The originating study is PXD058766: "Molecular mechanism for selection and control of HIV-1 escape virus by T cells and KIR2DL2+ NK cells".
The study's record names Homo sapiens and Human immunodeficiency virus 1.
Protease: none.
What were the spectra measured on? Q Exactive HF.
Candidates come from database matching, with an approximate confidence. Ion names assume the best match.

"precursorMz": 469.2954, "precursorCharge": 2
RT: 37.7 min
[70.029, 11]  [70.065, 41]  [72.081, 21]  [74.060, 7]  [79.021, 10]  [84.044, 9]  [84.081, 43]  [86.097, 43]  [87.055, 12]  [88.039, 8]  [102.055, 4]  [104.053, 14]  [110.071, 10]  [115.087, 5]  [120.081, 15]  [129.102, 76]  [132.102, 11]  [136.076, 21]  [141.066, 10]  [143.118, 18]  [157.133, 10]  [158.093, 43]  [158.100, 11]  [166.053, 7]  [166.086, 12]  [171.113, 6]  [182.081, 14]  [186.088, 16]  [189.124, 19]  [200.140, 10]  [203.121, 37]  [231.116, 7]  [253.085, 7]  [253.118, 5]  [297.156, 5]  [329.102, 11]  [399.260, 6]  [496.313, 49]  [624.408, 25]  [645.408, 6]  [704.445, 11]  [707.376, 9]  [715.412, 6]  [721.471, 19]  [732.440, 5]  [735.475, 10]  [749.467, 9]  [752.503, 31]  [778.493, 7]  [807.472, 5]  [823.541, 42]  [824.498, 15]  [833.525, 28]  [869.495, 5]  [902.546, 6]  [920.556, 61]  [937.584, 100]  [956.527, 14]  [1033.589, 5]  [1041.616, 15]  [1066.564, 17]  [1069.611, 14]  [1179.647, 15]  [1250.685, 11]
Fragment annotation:
- y1+ +L, 132.102
- y2+ +G, 189.124
- y4+ +PL, 399.260
- y5+ +P, 496.313
- y6+ +K, 624.408
- y7+ +K, 752.503
- y8+ +A, 823.541
- b2+ +NA, 186.088
- b7+, 749.467
- y2-H2O+, 171.113
- y7-NH3+, 735.475
- b3-NH3+, 297.156
- b7-NH3+, 732.440
- a1+, 87.055
- a2+, 158.093
- a7+, 721.471
- precursor+, 937.584
- immonium P, 70.065
- immonium K-NH3, 84.081
- immonium L/I, 86.097
What it could be:
#1 NAKKPPLGL (near certain, 99%)
Modified residues: none; Molecular formula: C43H76N12O11; Error: +0.6 ppm; Matched intensity: 46%; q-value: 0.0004; Source protein: Pogo transposable element with KRAB domain (POGK, Q9P215); Location: 538-546; Order not shown by the fragments: P6-L7